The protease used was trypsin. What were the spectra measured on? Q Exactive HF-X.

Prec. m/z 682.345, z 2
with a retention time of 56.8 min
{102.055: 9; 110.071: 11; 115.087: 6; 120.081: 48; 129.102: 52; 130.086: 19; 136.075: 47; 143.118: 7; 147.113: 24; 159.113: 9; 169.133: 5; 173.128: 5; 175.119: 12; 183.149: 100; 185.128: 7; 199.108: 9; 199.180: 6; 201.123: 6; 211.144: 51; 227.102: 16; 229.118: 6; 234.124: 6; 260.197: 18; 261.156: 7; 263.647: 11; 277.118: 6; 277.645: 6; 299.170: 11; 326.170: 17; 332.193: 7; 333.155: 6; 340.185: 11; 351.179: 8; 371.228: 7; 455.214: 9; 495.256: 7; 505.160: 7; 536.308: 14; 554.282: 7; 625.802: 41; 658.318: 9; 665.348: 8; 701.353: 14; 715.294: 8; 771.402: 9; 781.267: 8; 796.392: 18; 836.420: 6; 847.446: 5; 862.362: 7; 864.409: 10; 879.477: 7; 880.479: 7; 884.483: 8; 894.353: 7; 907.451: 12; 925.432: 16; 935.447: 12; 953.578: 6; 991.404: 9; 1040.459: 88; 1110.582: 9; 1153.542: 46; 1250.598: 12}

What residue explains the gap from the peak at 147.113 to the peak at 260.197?
The step is 113.084; leucine or isoleucine (L/I) has residue mass 113.084 and matches it.

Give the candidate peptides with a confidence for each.
LPIDEMEFELK, 99%

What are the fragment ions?
- imm E, 102.055
- imm F, 120.081
- y1-H2O, 129.102
- y1-NH3, 130.086
- y1, 147.113
- a2, 183.149
- internal ID-CO, 201.123
- b2, 211.144
- internal ID, 229.118
- y2, 260.197
- internal EF, 277.118
- internal PID, 326.170
- y3-H2O, 371.228
- internal PIDE, 455.214
- internal DEME, 505.160
- y4, 536.308
- y10 2+, 625.802
- y5, 665.348
- internal PIDEME, 715.294
- y6, 796.392
- y7, 925.432
- y8, 1040.459
- y9, 1153.542
- y10, 1250.598

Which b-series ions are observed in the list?
b2.

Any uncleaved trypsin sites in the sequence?
No missed sites.

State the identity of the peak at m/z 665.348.
m/z 665.348 is due to y5, that is, the last 5 residues (EFELK), charge 1+.

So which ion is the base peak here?
The identity of the m/z 183.149 peak is a2: the first 2 residues (LP), charge 1+, minus CO.